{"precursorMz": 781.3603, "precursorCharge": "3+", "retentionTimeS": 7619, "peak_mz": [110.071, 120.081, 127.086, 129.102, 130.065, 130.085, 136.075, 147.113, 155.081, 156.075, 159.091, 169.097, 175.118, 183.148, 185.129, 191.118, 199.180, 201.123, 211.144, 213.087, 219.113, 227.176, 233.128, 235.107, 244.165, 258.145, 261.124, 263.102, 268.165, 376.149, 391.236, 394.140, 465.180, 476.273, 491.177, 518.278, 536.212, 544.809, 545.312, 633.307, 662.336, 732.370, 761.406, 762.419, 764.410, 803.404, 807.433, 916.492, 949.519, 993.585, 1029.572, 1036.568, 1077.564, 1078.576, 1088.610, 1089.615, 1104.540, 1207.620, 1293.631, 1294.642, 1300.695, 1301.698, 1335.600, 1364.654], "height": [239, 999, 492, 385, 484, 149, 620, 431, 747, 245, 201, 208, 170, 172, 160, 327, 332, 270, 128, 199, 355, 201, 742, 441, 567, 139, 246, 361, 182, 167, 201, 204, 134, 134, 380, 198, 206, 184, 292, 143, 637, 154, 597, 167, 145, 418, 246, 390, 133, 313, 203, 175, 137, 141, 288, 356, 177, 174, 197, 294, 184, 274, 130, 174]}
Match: DFMAALEAEPYDDIVGETVEK - confident
Calculated monoisotopic mass: 2341.0672 Da
Error: -3.5 ppm
Bond coverage: 10 of 20
Protein: Microtubule-associated protein 4 (Map4, P27546)
Location: 24-44
Residues whose order the peaks leave open: D1-F2, L6-E9, P10-Y11, D12-I14, G16-E17, T18-E20
Peak labels: {"120.081": "immonium F", "129.102": "y1-H2O", "130.085": "y1-NH3", "136.075": "immonium Y", "147.113": "y1", "235.107": "a2", "258.145": "y2-H2O", "263.102": "b2", "376.149": "int. PYD", "394.140": "b3", "465.180": "b4", "476.273": "y4", "491.177": "int. PYDD", "536.212": "b5", "662.336": "y6", "761.406": "y7", "1104.540": "y10", "1364.654": "y12"}
Probable second peptide in the scan: GPLSEEALMELFPK [z=2] - b2 155.081, y2 244.165, b3 268.165, y3 391.236, y9 1077.564, y11 1293.631

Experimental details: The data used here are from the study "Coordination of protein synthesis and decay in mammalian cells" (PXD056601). The specimen is from Mus musculus. Peptides were generated by digestion with trypsin. Instrument used: Orbitrap Exploris 480. Fragmentation used: HCD.